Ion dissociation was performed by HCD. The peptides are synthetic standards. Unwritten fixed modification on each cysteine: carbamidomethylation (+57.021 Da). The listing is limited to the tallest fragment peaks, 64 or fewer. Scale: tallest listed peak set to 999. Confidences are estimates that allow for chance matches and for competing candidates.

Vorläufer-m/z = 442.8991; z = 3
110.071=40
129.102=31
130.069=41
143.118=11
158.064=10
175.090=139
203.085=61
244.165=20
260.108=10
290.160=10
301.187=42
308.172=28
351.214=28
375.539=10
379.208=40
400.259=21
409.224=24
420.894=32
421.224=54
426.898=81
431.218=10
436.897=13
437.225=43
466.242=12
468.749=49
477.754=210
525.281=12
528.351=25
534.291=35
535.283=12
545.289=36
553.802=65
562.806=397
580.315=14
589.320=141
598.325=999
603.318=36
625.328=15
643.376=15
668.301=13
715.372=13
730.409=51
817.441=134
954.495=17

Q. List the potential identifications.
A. MAGLHSSDKVGPK - high, 99%

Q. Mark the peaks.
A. imm(H) at 110.071, y1-H2O at 129.102, a2 at 175.090, b2 at 203.085, y2 at 244.165, b3 at 260.108, y3 at 301.187, GLH internal at 308.172, y11³⁺ at 375.539, AGLH internal at 379.208, y4 at 400.259, y8²⁺ at 409.224, p-H2O³⁺ at 436.897, p-NH3³⁺ at 437.225, y9-H2O²⁺ at 468.749, y9²⁺ at 477.754, y5 at 528.351, y10²⁺ at 534.291, y11-H2O²⁺ at 553.802, y11²⁺ at 562.806, y12-H2O²⁺ at 589.320, y12²⁺ at 598.325, y6 at 643.376, y7 at 730.409, y8 at 817.441, y9 at 954.495